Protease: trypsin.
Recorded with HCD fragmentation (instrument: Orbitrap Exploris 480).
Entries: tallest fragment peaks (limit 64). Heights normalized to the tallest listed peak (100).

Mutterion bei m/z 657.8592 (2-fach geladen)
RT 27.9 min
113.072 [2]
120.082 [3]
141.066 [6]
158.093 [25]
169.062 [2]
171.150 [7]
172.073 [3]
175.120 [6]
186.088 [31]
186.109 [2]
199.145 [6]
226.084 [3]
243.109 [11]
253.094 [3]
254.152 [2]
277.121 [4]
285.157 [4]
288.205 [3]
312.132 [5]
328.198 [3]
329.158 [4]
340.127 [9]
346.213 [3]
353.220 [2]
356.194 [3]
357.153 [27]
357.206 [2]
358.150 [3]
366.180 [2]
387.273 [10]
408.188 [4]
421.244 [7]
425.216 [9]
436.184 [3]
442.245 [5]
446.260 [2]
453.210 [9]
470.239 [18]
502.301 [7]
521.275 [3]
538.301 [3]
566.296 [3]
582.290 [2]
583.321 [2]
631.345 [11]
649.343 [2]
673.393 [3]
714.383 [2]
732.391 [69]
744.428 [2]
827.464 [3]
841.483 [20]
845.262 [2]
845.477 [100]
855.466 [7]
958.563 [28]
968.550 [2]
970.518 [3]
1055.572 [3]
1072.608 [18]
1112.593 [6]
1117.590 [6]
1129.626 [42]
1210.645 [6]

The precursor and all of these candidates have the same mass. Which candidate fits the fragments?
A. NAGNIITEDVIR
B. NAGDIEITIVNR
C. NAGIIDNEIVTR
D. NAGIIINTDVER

Candidate A: NAGNIITEDVIR. The number of matched b and y ions is 15 for A, 5 for B, 6 for C and 6 for D.

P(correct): 99%
Identified fragments:
158.093: a2
169.062: b2-NH3
172.073: int(GN)
175.120: y1
186.088: b2
226.084: b3-NH3
243.109: b3
285.157: int(GNI)
288.205: y2
329.158: a4
340.127: b4-NH3
356.194: int(AGNI)
357.153: b4
387.273: y3
442.245: a5
453.210: b5-NH3
470.239: b5
502.301: y4
566.296: b6-NH3
583.321: b6
631.345: y5
649.343: precursor-NH3++
714.383: y6-H2O
732.391: y6
827.464: y7-H2O
845.477: y7
958.563: y8
1055.572: y9-NH3
1072.608: y9
1112.593: y10-NH3
1129.626: y10
Likely interfering peptide: VVFEPAGAVGEIK, charge 2, m/z 658.37; its peaks: b2 199.145, b3 346.213, y4 446.260, y7 673.393, y8 744.428, y9 841.483, y11 1117.590